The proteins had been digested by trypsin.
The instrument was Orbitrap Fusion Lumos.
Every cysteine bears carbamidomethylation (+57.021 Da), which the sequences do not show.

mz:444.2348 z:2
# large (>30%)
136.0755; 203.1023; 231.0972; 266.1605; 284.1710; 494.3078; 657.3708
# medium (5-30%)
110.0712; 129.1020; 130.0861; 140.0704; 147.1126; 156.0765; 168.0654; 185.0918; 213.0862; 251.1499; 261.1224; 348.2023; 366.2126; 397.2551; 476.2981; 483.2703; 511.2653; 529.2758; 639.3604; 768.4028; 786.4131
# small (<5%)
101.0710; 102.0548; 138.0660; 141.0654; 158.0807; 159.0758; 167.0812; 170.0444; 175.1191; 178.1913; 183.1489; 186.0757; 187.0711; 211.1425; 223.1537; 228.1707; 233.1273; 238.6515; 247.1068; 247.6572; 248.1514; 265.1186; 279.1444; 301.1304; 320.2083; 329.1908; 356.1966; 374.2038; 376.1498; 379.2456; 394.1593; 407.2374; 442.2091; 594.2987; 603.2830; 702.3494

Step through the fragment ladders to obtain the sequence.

The precursor at m/z 444.2348, charge 2+, has a neutral mass of 886.455 Da.

y-ion series, C-terminus onward, starting at 19.018 (water plus a proton):
y1 147.1126: +128.0948 = K
y2 284.1710: +137.0584 = H
y3 397.2551: +113.0841 = L/I
y4 494.3078: +97.0527 = P
y5 657.3708: +163.0630 = Y
y6 786.4131: +129.0423 = E
End of the y ladder to MH+: 101.05 = T

Here is the b series, read from the N-terminus and starting from a proton (1.007):
b2 231.0972: +230.0899 = a gap that fits E + T, or M + V (order open)
b3 394.1593: +163.0621 = Y

The assignment is TEYPLHK, and calculation gives its mass as 886.455 Da. Telling L from I takes more than these masses.

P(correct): 99%
Identified fragments:
| m/z | ion |
|---|---|
| 102.0548 | Imm-E |
| 110.0712 | Imm-H |
| 129.1020 | y1-18 |
| 130.0861 | y1-17 |
| 136.0755 | Imm-Y |
| 147.1126 | y1 |
| 183.1489 | internal-PL-28 |
| 203.1023 | a2 |
| 211.1425 | internal-PL |
| 213.0862 | b2-18 |
| 223.1537 | internal-LH-28 |
| 231.0972 | b2 |
| 233.1273 | internal-YP-28 |
| 247.6572 | y4^2 |
| 251.1499 | internal-LH |
| 261.1224 | internal-YP |
| 266.1605 | y2-18 |
| 284.1710 | y2 |
| 329.1908 | y5^2 |
| 348.2023 | internal-PLH |
| 374.2038 | internal-YPL |
| 376.1498 | b3-18 |
| 379.2456 | y3-18 |
| 394.1593 | b3 |
| 397.2551 | y3 |
| 476.2981 | y4-18 |
| 494.3078 | y4 |
| 511.2653 | internal-YPLH |
| 657.3708 | y5 |
| 768.4028 | y6-18 |
| 786.4131 | y6 |